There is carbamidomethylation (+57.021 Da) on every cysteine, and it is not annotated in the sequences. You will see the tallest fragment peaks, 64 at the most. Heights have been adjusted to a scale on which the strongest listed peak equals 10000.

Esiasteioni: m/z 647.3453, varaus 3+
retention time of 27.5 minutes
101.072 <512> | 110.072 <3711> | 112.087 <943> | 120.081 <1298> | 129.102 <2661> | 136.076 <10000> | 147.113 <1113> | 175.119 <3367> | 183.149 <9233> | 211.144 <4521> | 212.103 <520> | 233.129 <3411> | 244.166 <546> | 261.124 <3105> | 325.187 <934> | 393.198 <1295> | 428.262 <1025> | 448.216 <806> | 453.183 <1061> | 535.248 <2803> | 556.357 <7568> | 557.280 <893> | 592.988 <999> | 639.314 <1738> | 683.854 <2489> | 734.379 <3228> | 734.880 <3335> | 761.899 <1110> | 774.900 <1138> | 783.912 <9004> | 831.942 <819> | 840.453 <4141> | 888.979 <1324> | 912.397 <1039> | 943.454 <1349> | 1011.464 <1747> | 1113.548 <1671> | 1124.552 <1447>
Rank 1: YPIVTPRPACGGDKPGVR
Estimated confidence: 0.99
Formula: C85H138N26O24S
Calculated monoisotopic mass: 1939.0098 Da
Error: +2.2 ppm
Protein: Aggrecan core protein (ACAN, F7C3C6)
Species: Equus caballus
Precursor neutral mass: 1939.014 Da
Order taken from the database: P6-R7, P8-D13, P15-V17
Ions assigned:
136.076,Y immonium
183.149,internal-PI-CO
783.912,y(15)++
556.357,y(5)
211.144,internal-PI
840.453,y(16)++
233.129,a(2)
175.119,y(1)
734.880,y(14)++ M+1
734.379,y(14)++
261.124,b(2)
683.854,y(13)++
1113.548,y(11)
888.979,y(17)++
774.900,y(15)-H2O++
428.262,y(4)
592.988,y(17)+++
112.087,R-NH3 immonium
557.280,y(11)++
831.942,y(16)-NH3++

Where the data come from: The sample derives from Equus caballus. Peptides were produced with trypsin as the protease. Spectrometer: Q Exactive.